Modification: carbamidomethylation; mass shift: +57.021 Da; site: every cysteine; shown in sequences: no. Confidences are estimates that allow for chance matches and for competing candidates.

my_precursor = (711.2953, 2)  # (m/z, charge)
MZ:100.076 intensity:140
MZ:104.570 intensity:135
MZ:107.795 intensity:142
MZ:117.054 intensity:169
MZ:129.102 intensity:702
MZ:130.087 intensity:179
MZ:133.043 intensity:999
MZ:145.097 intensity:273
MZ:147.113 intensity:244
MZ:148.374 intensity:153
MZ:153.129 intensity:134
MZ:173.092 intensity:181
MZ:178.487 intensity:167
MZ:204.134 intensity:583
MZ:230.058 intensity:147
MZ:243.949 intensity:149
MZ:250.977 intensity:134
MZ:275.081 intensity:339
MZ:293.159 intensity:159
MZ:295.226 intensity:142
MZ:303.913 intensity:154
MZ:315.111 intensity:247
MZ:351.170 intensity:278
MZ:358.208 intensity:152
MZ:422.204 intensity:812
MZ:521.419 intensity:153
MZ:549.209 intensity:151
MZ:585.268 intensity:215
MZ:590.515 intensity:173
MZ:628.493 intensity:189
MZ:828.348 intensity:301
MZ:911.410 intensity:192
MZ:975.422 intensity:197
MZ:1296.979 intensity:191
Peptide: ATCNFDQYAM(+15.99)GK [99%]
Elemental formula: C59H88N16O21S2; Calculated mass: 1420.5751 Da; Mass error: +0.6 ppm; Matched intensity: 66%; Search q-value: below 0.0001; Neutral mass: 1420.576 Da; Order taken from the database: A1-T2, C3-N4, D6-Q7
Explained peaks:
147.11  y1
204.13  y2
351.17  y3
422.20  y4
585.27  y5
828.35  y7
975.42  y8
173.09  b2
129.10  y1-18
130.09  y1-17
358.21  y4-64
315.11  b3-18
145.10  a2
275.08  int. CN
133.04  imm C(cam)

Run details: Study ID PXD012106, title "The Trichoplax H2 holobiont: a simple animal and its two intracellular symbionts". The origin of the sample is Trichoplax sp. H2. Experimental condition: material: whole animals. Protease used: trypsin. Fragmentation: HCD; instrument: Q Exactive.